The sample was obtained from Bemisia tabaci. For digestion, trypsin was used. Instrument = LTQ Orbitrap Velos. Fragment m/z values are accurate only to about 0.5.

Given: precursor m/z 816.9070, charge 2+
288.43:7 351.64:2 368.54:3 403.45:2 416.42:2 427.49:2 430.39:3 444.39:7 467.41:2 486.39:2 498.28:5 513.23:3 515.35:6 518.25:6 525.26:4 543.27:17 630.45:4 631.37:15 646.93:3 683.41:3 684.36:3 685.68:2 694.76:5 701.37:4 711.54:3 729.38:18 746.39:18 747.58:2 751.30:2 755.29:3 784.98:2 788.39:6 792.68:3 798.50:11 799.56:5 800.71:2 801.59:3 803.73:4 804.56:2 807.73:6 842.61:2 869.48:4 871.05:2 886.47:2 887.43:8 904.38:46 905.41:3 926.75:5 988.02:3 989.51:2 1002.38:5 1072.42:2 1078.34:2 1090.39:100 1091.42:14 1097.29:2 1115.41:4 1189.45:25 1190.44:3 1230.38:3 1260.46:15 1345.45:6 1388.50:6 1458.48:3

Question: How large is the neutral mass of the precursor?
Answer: It is 1631.799 Da, since (m/z − 1.00728) × 2 gives that value.

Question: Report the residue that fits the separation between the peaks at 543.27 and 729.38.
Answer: Taking the difference yields 186.11, in agreement with tryptophan (W), residue mass 186.08.

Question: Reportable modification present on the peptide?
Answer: None.

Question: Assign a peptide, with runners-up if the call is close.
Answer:
1. MLGAAVWSADLDDIR - secure, 99%

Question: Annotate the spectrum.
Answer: 515.35 [a6]; 518.25 [y4]; 525.26 [b6-H2O]; 543.27 [b6]; 631.37 [y5]; 701.37 [a7]; 729.38 [b7]; 746.39 [y6]; 747.58 [y6 iso1]; 788.39 [a8]; 798.50 [b8-H2O]; 799.56 [b8-H2O iso1]; 869.48 [b9-H2O]; 886.47 [y8-H2O]; 904.38 [y8]; 905.41 [y8 iso1]; 1002.38 [b10]; 1072.42 [y9-H2O]; 1090.39 [y9]; 1091.42 [y9 iso1]; 1115.41 [b11]; 1189.45 [y10]; 1190.44 [y10 iso1]; 1260.46 [y11]; 1345.45 [b13]